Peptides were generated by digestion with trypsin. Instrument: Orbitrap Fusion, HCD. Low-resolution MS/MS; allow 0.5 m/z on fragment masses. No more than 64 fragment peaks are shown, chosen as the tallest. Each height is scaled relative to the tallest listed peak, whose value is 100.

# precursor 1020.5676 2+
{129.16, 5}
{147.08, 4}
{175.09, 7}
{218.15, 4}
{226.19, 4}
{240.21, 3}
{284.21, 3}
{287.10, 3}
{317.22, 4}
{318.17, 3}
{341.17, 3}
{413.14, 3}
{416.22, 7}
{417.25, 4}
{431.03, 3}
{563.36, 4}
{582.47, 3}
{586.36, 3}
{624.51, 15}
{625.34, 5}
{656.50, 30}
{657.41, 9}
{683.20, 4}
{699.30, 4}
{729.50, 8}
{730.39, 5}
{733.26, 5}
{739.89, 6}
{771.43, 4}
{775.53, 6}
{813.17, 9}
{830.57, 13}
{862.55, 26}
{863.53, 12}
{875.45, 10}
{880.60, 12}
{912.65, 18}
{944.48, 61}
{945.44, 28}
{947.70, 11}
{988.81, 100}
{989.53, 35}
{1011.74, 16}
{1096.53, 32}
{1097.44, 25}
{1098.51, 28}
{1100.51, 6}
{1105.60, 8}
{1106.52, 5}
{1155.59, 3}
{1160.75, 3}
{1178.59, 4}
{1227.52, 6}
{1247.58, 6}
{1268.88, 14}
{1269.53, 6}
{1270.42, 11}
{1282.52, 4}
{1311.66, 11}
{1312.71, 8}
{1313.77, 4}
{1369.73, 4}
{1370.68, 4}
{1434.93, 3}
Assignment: AGIVHRLDKDTTGLM(ox)VVAK, high
Elemental formula: C88H154N26O27S | Error: +0.4 ppm | Intensity explained: 18% | Bonds covered: 9 of 18 | Order not shown by the fragments: A1-V4, H5-D8, K9-D10, G13-L14
Peak labels:
b8: 862.55
precursor-18^2: 1011.74
b8 isotope: 863.53
b18^2 or y17-18^2: 947.70
b15^2: 813.17
b10: 1105.60
b7-18: 729.50
y4: 416.22
y7: 733.26
b10 isotope: 1106.52
y1: 147.08
y3: 317.22
y2: 218.15
y5: 563.36
b4: 341.17
y11-18: 1160.75